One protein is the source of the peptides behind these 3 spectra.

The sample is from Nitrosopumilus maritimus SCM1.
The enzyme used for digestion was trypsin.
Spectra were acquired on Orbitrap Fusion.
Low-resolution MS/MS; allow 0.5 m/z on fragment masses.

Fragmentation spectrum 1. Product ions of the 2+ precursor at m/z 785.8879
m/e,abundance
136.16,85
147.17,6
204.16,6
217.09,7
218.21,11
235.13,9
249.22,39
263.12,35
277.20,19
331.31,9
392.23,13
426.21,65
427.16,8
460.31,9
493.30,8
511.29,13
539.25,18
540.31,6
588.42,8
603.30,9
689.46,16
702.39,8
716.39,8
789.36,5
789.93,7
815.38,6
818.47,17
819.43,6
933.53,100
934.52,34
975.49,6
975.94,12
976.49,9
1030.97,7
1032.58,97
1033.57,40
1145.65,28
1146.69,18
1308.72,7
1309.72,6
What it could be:
1. FDYLVDETQEIAK: 99%
Ion assignments:
* 147.17 = y(1)
* 218.21 = y(2)
* 331.31 = y(3)
* 460.31 = y(4)
* 588.42 = y(5)
* 689.46 = y(6)
* 818.47 = y(7)
* 933.53 = y(8)
* 1032.58 = y(9)
* 1145.65 = y(10)
* 1308.72 = y(11)
* 263.12 = b(2)
* 426.21 = b(3)
* 539.25 = b(4)
* 235.13 = a(2)
* 511.29 = a(4)
* 136.16 = immonium Y
* 427.16 = b(3) isotope
* 540.31 = b(4) isotope
* 819.43 = y(7) isotope
* 934.52 = y(8) isotope
* 1033.57 = y(9) isotope
* 1146.69 = y(10) isotope
* 1309.72 = y(11) isotope

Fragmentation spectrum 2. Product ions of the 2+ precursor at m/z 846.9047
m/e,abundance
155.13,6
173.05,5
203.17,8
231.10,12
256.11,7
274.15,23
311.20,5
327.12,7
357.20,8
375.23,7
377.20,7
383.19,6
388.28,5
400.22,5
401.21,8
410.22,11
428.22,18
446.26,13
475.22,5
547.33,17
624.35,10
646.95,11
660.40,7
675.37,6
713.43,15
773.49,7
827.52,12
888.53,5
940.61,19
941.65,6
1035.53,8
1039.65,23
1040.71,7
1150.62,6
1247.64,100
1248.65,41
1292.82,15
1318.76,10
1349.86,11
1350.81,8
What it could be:
1. TGDTAPDFDLLGIDDK: 99%
Ion assignments:
* 377.20 = y(3)
* 547.33 = y(5)
* 660.40 = y(6)
* 773.49 = y(7)
* 888.53 = y(8)
* 1035.53 = y(9)
* 1150.62 = y(10)
* 1247.64 = y(11)
* 624.35 = y(11)++
* 1318.76 = y(12)
* 274.15 = b(3)
* 375.23 = b(4)
* 446.26 = b(5)
* 256.11 = b(3)-H2O
* 357.20 = b(4)-H2O
* 428.22 = b(5)-H2O
* 1248.65 = y(11) isotope

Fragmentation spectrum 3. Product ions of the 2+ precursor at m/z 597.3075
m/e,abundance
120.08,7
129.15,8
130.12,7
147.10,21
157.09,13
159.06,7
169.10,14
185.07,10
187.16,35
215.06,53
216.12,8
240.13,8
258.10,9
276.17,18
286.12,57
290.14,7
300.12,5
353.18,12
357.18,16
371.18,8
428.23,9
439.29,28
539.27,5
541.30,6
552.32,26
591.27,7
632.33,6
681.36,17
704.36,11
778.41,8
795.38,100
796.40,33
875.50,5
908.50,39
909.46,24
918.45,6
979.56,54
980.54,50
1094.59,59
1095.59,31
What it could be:
1. VDALNELYEK: 99%
Ion assignments:
* 147.10 = y(1)
* 276.17 = y(2)
* 439.29 = y(3)
* 552.32 = y(4)
* 681.36 = y(5)
* 795.38 = y(6)
* 908.50 = y(7)
* 979.56 = y(8)
* 1094.59 = y(9)
* 215.06 = b(2)
* 286.12 = b(3)
* 918.45 = b(8)
* 129.15 = y(1)-H2O
* 778.41 = y(6)-NH3
* 187.16 = a(2)
* 371.18 = a(4)
* 258.10 = a(3) or y(2)-H2O
* 796.40 = y(6) isotope
* 909.46 = y(7) isotope
* 1095.59 = y(9) isotope

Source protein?
Alkyl hydroperoxide reductase/ Thiol specific antioxidant/ Mal allergen (Nmar_1496, A9A4T8).

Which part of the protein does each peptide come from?
TGDTAPDFDLLGIDDK (12-27), VDALNELYEK (56-65), FDYLVDETQEIAK (102-114).

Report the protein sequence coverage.
39 out of 184 residues (21%).